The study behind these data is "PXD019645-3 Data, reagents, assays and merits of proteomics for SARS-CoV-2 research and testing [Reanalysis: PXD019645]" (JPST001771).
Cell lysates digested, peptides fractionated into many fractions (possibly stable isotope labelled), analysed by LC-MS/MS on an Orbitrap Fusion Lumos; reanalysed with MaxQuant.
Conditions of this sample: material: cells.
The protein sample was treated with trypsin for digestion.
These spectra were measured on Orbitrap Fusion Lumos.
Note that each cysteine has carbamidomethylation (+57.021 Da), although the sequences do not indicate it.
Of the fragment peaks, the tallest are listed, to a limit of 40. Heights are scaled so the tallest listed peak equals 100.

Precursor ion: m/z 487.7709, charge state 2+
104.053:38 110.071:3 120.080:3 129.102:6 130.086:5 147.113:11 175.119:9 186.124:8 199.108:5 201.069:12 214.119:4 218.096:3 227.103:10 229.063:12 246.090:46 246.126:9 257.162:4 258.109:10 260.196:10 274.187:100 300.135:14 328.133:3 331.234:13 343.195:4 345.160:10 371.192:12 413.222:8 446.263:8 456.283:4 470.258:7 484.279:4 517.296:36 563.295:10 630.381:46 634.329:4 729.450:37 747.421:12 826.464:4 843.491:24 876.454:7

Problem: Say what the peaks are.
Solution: 147.113 = y1; 260.196 = y2; 331.234 = y3; 446.263 = y4; 517.296 = y5; 630.381 = y6; 729.450 = y7; 843.491 = y8; 246.090 = b2; 345.160 = b3; 129.102 = y1-H2O; 130.086 = y1-NH3; 826.464 = y8-NH3; 229.063 = b2-NH3; 328.133 = b3-NH3; 218.096 = a2; 186.124 = int NV-CO; 214.119 = int NV; 258.109 = int ADA; 371.192 = int LADA; 104.053 = imm M

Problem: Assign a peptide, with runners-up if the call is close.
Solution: MNVLADALK
Estimated confidence: 99%

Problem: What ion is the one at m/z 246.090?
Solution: The m/z 246.090 peak is b2, meaning the first 2 residues (MN), charge 1+.

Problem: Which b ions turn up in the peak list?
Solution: b2 and b3.

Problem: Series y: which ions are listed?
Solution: y1, y2, y3, y4, y5, y6, y7 and y8.

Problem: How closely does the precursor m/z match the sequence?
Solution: The mass error is +0.6 ppm, as the calculated m/z is 487.7706.